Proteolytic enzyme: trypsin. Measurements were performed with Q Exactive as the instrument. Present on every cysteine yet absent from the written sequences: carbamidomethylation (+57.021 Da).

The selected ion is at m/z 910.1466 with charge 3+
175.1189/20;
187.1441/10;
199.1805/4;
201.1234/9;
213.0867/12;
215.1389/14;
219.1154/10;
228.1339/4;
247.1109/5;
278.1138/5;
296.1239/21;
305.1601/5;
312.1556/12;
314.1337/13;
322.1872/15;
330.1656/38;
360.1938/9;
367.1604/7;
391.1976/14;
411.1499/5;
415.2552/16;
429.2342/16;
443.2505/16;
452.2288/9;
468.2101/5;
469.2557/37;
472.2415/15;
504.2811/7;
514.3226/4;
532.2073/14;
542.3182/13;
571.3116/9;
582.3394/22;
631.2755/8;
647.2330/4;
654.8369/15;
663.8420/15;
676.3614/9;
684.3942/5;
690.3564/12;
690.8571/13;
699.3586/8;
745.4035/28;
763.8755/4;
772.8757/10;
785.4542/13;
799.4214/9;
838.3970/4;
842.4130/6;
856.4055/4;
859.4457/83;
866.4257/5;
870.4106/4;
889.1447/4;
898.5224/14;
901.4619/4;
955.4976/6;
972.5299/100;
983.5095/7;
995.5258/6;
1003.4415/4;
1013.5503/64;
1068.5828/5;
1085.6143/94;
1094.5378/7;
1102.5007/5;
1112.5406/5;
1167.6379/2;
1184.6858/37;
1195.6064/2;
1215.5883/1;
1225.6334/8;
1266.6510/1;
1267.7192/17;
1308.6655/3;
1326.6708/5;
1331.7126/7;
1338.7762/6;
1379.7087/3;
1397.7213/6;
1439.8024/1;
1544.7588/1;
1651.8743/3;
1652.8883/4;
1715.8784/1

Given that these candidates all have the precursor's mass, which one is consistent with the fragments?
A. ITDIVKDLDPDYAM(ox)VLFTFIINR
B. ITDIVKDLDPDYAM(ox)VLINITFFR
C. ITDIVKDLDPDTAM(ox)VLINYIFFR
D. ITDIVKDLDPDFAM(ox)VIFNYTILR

ITDIVKDLDPDTAM(ox)VLINYIFFR, listed as C.

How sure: very strong, 99%
Ions assigned:
* 175.1189 = y1+
* 187.1441 = a2+
* 213.0867 = int. DP
* 215.1389 = b2+
* 219.1154 = int. M(ox)V-CO
* 228.1339 = int. IN
* 247.1109 = int. M(ox)V
* 278.1138 = int. NY
* 296.1239 = int. PDT-H2O
* 305.1601 = y2-NH3+
* 312.1556 = b3-H2O+
* 314.1337 = int. PDT
* 322.1872 = y2+
* 330.1656 = b3+
* 360.1938 = int. M(ox)VL
* 391.1976 = int. INY
* 415.2552 = a4+
* 429.2342 = int. TDIV
* 443.2505 = b4+
* 452.2288 = y3-NH3+
* 469.2557 = y3+
* 472.2415 = int. KDLD
* 504.2811 = int. LINY
* 514.3226 = a5+
* 532.2073 = int. PDTAM(ox)
* 542.3182 = b5+
* 582.3394 = y4+
* 631.2755 = int. PDTAM(ox)V
* 654.8369 = b12-H2O++
* 663.8420 = b12++
* 690.3564 = b13-H2O++
* 690.8571 = b13-H2O++ M+1
* 699.3586 = b13++
* 745.4035 = y5+
* 763.8755 = b14-H2O++
* 772.8757 = b14++
* 842.4130 = y6-NH3+
* 859.4457 = y6+
* 898.5224 = b8+
* 955.4976 = y7-NH3+
* 972.5299 = y7+
* 983.5095 = b18-H2O++
* 1013.5503 = b9+
* 1068.5828 = y8-NH3+
* 1085.6143 = y8+
* 1184.6858 = y9+
* 1195.6064 = b21-NH3++
* 1225.6334 = b11+
* 1267.7192 = y10-CH4SO+
* 1308.6655 = b12-H2O+
* 1326.6708 = b12+
* 1331.7126 = y10+
* 1379.7087 = b13-H2O+
* 1397.7213 = b13+
* 1439.8024 = y12-CH4SO+
* 1544.7588 = b14+
* 1651.8743 = y14-CH4SO+
* 1652.8883 = y14-CH4SO+ M+1
* 1715.8784 = y14+